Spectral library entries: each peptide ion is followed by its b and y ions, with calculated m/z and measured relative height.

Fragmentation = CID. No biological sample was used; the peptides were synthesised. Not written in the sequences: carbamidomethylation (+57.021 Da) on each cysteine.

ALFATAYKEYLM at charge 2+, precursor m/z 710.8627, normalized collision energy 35
263.142  140 "y2"
332.197  20 "b3"
403.234  40 "b4"
426.206  20 "y3"
433.742  20 "b8++"
459.225  10 "y7++"
498.263  30 "b9++"
504.282  80 "b5"
509.749  20 "y8++"
545.268  20 "y9++"
555.248  60 "y4"
575.319  539 "b6"
579.795  240 "b10++"
618.802  100 "y10++"
636.337  410 "b11++"
675.344  70 "y11++"
683.343  999 "y5"
738.382  130 "b7"
846.407  320 "y6"
866.477  70 "b8"
917.444  130 "y7"
995.520  130 "b9"
1018.491  90 "y8"
1089.529  60 "y9"
1158.583  639 "b10"
1236.597  30 "y10"
1271.667  270 "b11"

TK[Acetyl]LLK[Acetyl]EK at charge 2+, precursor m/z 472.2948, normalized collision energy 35
147.113  30 "y1"
272.160  60 "b2"
276.155  60 "y2"
385.245  200 "b3"
446.261  370 "y3"
498.329  70 "b4"
559.345  989 "y4"
668.434  50 "b5"
672.429  999 "y5"
797.477  60 "b6"

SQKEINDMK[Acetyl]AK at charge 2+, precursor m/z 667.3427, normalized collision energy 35
216.098  100 "b2"
218.150  30 "y2"
344.193  60 "b3"
388.255  70 "y3"
473.235  270 "b4"
473.719  40 "b8++"
519.296  350 "y4"
558.771  30 "b9++"
559.797  999 "y9++"
586.320  170 "b5"
594.290  20 "b10++"
623.827  40 "y10++"
634.323  180 "y5"
700.362  50 "b6"
748.366  460 "y6"
815.389  220 "b7"
861.450  649 "y7"
946.430  40 "b8"
990.492  809 "y8"
1116.535  80 "b9"
1118.587  290 "y9"
1187.573  100 "b10"

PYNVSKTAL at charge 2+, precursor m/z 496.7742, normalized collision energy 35
203.139  40 "y2"
216.644  40 "y4++"
260.160  10 "y5++"
261.123  380 "b2"
304.187  30 "y3"
375.166  340 "b3"
395.708  60 "b7++"
431.227  230 "b8++"
432.282  90 "y4"
448.248  30 "y8++"
474.235  480 "b4"
519.314  539 "y5"
561.267  100 "b5"
618.382  290 "y6"
689.362  140 "b6"
732.425  999 "y7"
790.409  70 "b7"
861.446  140 "b8"
895.488  130 "y8"

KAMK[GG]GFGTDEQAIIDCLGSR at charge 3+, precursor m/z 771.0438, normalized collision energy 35
262.151  40 "y2"
319.172  80 "y3"
331.180  50 "b3"
354.161  10 "y6++"
410.703  20 "y7++"
432.257  50 "y4"
467.245  20 "y8++"
468.242  20 "b8++"
502.763  20 "y9++"
525.755  80 "b9++"
566.793  60 "y10++"
573.318  100 "b4"
590.277  70 "b10++"
592.287  210 "y5"
630.339  40 "b5"
631.314  40 "y11++"
654.306  210 "b11++"
688.827  30 "y12++"
689.825  619 "b12++"
707.314  470 "y6"
739.351  110 "y13++"
746.367  999 "b13++"
777.408  50 "b6"
802.909  500 "b14++"
820.398  799 "y7"
834.429  50 "b7"
841.396  20 "y15++"
860.422  170 "b15++"
869.907  50 "y16++"
933.482  390 "y8"
935.477  90 "b8"
940.438  110 "b16++"
990.976  60 "y17++"
996.979  160 "b17++"
1004.519  230 "y9"
1025.490  200 "b18++"
1050.504  60 "b9"
1056.496  20 "y18++"
1069.006  110 "b19++"
1092.015  30 "y19++"
1132.578  40 "y10"
1179.546  40 "b10"
1307.605  10 "b11"
1376.647  10 "y12"
1378.642  20 "b12"

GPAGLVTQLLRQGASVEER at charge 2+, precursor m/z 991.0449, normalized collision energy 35
304.162  250 "y2"
396.224  71 "b5"
433.204  71 "y3"
495.293  71 "b6"
553.838  36 "b11++"
596.340  36 "b7"
619.305  214 "y5"
646.378  36 "b13++"
681.896  36 "b14++"
690.342  107 "y6"
693.378  107 "y12++"
724.399  71 "b8"
725.412  71 "b15++"
743.902  71 "y13++"
747.363  357 "y7"
793.436  71 "y14++"
837.483  71 "b9"
849.979  107 "y15++"
875.422  392 "y8"
878.489  357 "y16++"
903.989  107 "b18++"
914.008  178 "y17++"
950.567  321 "b10"
1031.523  36 "y9"
1106.668  357 "b11"
1144.607  71 "y10"
1234.727  178 "b12"
1257.691  36 "y11"
1291.748  143 "b13"
1362.785  250 "b14"
1449.817  71 "b15"
1548.886  143 "b16"
1677.928  999 "b17"
1806.971  606 "b18"

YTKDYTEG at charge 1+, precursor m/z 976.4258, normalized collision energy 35
393.213  100 "b3"
508.240  390 "b4"
584.220  20 "y5"
671.304  709 "b5"
712.315  470 "y6"
772.351  749 "b6"
813.362  40 "y7"
901.394  999 "b7"

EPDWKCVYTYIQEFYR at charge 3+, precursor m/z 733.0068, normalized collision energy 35
243.129  91 "y3++"
338.182  182 "y2"
371.680  68 "y5++"
408.671  11 "b6++"
428.222  136 "y6++"
458.205  23 "b7++"
485.251  340 "y3"
509.753  227 "y7++"
528.209  23 "b4"
539.737  34 "b8++"
560.277  114 "y8++"
590.261  57 "b9++"
614.293  579 "y4"
641.809  79 "y9++"
656.304  34 "b5"
671.792  159 "b10++"
691.343  45 "y10++"
742.352  999 "y5"
771.358  34 "y11++"
792.364  102 "b12++"
816.334  45 "b6"
835.406  68 "y12++"
855.436  579 "y6"
856.885  204 "b13++"
915.403  34 "b7"
928.445  68 "y13++"
930.419  91 "b14++"
985.959  68 "y14++"
1011.951  79 "b15++"
1018.499  295 "y7"
1078.466  23 "b8"
1119.547  182 "y8"
1179.514  23 "b9"
1282.610  34 "y9"
1342.577  11 "b10"